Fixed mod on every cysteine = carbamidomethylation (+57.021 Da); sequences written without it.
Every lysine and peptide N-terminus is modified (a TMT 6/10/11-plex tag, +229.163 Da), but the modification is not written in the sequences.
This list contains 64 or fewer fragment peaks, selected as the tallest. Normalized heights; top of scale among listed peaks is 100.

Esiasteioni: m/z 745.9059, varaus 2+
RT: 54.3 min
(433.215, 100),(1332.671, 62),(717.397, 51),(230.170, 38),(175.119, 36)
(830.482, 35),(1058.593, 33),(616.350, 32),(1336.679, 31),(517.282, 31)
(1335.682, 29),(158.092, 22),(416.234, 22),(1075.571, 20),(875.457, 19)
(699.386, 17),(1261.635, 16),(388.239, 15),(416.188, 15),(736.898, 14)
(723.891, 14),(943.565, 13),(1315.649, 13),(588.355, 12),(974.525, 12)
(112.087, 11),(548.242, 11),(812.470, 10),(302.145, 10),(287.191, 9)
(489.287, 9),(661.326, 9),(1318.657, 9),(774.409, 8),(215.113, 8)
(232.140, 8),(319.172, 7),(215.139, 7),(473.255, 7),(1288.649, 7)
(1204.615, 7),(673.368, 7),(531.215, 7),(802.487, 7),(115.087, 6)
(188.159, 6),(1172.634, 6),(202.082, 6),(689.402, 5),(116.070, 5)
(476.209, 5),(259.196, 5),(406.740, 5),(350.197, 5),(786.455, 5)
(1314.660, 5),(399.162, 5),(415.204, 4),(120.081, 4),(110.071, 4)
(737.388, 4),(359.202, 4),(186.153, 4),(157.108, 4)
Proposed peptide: GETVTLLDNSGR, 0.99
Mods: only the fixed ones; Elemental formula: C59[13C]4H108N17[15N]O23; Calculated mass: 1489.7939 Da; Error: +2.2 ppm; Cleavages seen: 11 of 11; Source protein: Short stop, isoform H (shot, A1Z9J3); Position in protein: 895-906; Protein's organism: Drosophila melanogaster; Neutral mass: 1489.797 Da; Order taken from the database: none
Fragment ions:
- 175.12: y_1
- 232.14: y_2
- 319.17: y_3
- 433.22: y_4
- 548.24: y_5
- 661.33: y_6
- 774.41: y_7
- 875.46: y_8
- 974.53: y_9
- 1075.57: y_10
- 1204.62: y_11
- 287.19: b_1
- 416.23: b_2
- 517.28: b_3
- 616.35: b_4
- 717.40: b_5
- 830.48: b_6
- 943.57: b_7
- 1058.59: b_8
- 1172.63: b_9
- 157.11: y_1-H2O
- 158.09: y_1-NH3
- 215.11: y_2-NH3
- 302.15: y_3-NH3
- 415.20: y_4-H2O
- 416.19: y_4-NH3
- 531.22: y_5-NH3
- 699.39: b_5-H2O
- 812.47: b_6-H2O
- 259.20: a_1
- 388.24: a_2
- 489.29: a_3
- 588.36: a_4
- 689.40: a_5
- 802.49: a_6
- 736.90: p-H2O++
- 737.39: p-NH3++
- 202.08: NS internal
- 215.14: TL internal
- 112.09: imm. R-NH3
- 230.17: whole tag

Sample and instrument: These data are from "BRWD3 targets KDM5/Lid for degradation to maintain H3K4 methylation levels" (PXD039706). Sample from Drosophila melanogaster. Conditions of this sample: material: embryos; time: 18-24 h after egg laying; extract: anti-HA immunoprecipitation; mixed conditions: BRWD3-HA IP and Oregon-R control IP, 3 replicates each. The enzyme used for digestion was trypsin. Precursors were fragmented using HCD; instrument: Orbitrap Fusion.